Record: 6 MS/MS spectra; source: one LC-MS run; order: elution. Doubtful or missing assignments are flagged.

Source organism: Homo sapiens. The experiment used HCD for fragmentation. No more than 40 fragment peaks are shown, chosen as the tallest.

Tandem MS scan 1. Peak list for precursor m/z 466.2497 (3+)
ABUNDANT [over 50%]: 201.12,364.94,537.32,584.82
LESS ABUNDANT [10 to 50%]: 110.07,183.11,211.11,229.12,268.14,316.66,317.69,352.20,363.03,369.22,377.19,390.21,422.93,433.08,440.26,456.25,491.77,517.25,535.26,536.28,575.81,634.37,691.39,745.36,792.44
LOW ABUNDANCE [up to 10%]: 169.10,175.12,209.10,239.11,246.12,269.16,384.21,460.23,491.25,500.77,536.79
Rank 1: EVPAAHTGPPAPPR
Probability correct: 99%
Calculated monoisotopic mass: 1395.7259 Da
Mass error: +1.0 ppm
Measured neutral mass: 1395.727 Da
Ion assignments: 110.07 -> immonium H, 169.10 -> int. PA, 175.12 -> y1, 201.12 -> a2, 209.10 -> int. AH, 211.11 -> b2-H2O, 229.12 -> b2, 239.11 -> int. HT, 269.16 -> y5^2+, 317.69 -> y6^2+, 352.20 -> y3-NH3, 369.22 -> y3, 377.19 -> int. PAAH, 390.21 -> y12^3+, 440.26 -> y4, 456.25 -> y9-H2O^2+, 491.77 -> y10-H2O^2+, 500.77 -> y10^2+, 535.26 -> int. PAAHTG, 537.32 -> y5, 575.81 -> y12-H2O^2+, 584.82 -> y12^2+, 634.37 -> y6, 691.39 -> y7, 745.36 -> b8-H2O, 792.44 -> y8

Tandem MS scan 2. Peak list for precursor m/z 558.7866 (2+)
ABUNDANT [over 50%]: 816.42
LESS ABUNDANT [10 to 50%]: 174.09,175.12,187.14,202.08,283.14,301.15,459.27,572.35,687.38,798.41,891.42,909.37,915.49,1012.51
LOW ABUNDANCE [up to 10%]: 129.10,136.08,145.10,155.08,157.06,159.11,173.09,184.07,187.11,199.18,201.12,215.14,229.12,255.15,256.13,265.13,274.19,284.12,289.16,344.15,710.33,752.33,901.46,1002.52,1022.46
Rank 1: NSVEDLGQVR
Probability correct: 99%
Calculated monoisotopic mass: 1115.5571 Da
Mass error: +1.4 ppm
Measured neutral mass: 1115.559 Da
Ion assignments: 159.11 -> int. SV-CO, 174.09 -> a2, 175.12 -> y1, 184.07 -> b2-H2O, 187.11 -> int. SV, 201.12 -> int. VE-CO, 202.08 -> b2, 229.12 -> int. VE, 274.19 -> y2, 283.14 -> b3-H2O, 284.12 -> b3-NH3, 301.15 -> b3, 344.15 -> int. VED, 459.27 -> y4, 572.35 -> y5, 687.38 -> y6, 798.41 -> y7-H2O, 816.42 -> y7, 915.49 -> y8, 1002.52 -> y9

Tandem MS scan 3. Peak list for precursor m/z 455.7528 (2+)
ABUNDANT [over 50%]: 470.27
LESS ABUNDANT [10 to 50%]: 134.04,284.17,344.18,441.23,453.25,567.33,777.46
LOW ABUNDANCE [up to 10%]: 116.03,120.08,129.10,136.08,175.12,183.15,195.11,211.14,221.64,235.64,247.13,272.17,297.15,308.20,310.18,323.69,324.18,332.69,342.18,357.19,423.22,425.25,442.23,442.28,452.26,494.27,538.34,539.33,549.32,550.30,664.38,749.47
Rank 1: N(+0.98)MPPILPK
Probability correct: 55%
Measured neutral mass: 909.491 Da
Ion assignments: 129.10 -> y1-H2O

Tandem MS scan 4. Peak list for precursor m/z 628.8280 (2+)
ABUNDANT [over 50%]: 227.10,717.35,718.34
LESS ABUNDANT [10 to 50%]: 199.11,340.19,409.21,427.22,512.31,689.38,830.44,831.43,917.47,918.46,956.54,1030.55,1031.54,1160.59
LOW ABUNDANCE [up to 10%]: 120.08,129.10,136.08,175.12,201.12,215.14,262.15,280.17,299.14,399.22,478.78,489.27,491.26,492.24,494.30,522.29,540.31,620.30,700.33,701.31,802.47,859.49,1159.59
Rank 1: PELSLPETQSR
Probability correct: 99%
Calculated monoisotopic mass: 1255.6408 Da
Mass error: +0.5 ppm
Measured neutral mass: 1255.641 Da
Ion assignments: 175.12 -> y1, 199.11 -> a2, 201.12 -> int. LS, 227.10 -> b2, 262.15 -> y2, 340.19 -> b3, 399.22 -> a4, 409.21 -> b4-H2O, 427.22 -> b4, 491.26 -> y4, 512.31 -> a5, 522.29 -> b5-H2O, 540.31 -> b5, 620.30 -> y5, 700.33 -> y6-NH3, 717.35 -> y6, 830.44 -> y7, 917.47 -> y8, 1030.55 -> y9, 1159.59 -> y10

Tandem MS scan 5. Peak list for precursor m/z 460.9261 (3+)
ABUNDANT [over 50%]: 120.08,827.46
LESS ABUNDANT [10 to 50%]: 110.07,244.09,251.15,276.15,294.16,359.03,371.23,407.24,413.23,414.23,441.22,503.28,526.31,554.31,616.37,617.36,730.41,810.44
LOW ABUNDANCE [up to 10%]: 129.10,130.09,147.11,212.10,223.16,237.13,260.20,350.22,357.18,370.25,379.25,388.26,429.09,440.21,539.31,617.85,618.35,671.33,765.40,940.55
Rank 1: FGVHLPNLDQLK
Probability correct: 99%
Calculated monoisotopic mass: 1379.7561 Da
Mass error: +0.2 ppm
Measured neutral mass: 1379.756 Da
Ion assignments: 110.07 -> immonium H, 120.08 -> immonium F, 129.10 -> y1-H2O, 130.09 -> y1-NH3, 147.11 -> y1, 212.10 -> int. PN, 223.16 -> int. HL-CO, 237.13 -> int. VH, 244.09 -> int. DQ, 251.15 -> int. HL, 260.20 -> y2, 294.16 -> int. GVH, 350.22 -> int. VHL, 357.18 -> int. LDQ, 370.25 -> y3-H2O, 371.23 -> y3-NH3, 388.26 -> y3, 407.24 -> int. GVHL, 413.23 -> a4, 414.23 -> y7^2+, 440.21 -> int. PNLD, 441.22 -> b4, 503.28 -> y4, 526.31 -> a5, 539.31 -> y9^2+, 554.31 -> b5, 616.37 -> y5, 730.41 -> y6, 765.40 -> b7, 810.44 -> y7-NH3, 827.46 -> y7, 940.55 -> y8

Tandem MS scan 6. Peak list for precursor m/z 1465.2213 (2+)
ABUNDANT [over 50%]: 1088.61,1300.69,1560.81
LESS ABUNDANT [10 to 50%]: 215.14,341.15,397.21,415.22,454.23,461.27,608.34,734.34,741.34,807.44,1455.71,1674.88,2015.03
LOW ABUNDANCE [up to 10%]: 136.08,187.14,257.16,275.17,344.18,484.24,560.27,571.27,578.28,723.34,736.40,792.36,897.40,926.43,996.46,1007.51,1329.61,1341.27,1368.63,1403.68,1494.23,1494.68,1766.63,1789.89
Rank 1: TLEAYYSSPQDLPYPDPAIAQFSVQK picked at isotope +1
Probability correct: 90%
Calculated monoisotopic mass: 2927.4229 Da
Measured neutral mass: 2928.428 Da (M+1 peak)
Ion assignments: 136.08 -> immonium Y, 187.14 -> a2, 215.14 -> b2, 257.16 -> y2-H2O, 275.17 -> y2, 341.15 -> int. PQD, 344.18 -> b3, 397.21 -> b4-H2O, 415.22 -> b4, 454.23 -> int. PQDL, 461.27 -> y4, 560.27 -> b5-H2O, 578.28 -> b5, 608.34 -> y5, 723.34 -> b6-H2O, 736.40 -> y6, 741.34 -> b6, 807.44 -> y7, 897.40 -> b8-H2O, 1007.51 -> y18^2+, 1088.61 -> y10, 1300.69 -> y12, 1368.63 -> b12, 1455.71 -> precursor-H2O^2+, 1560.81 -> y14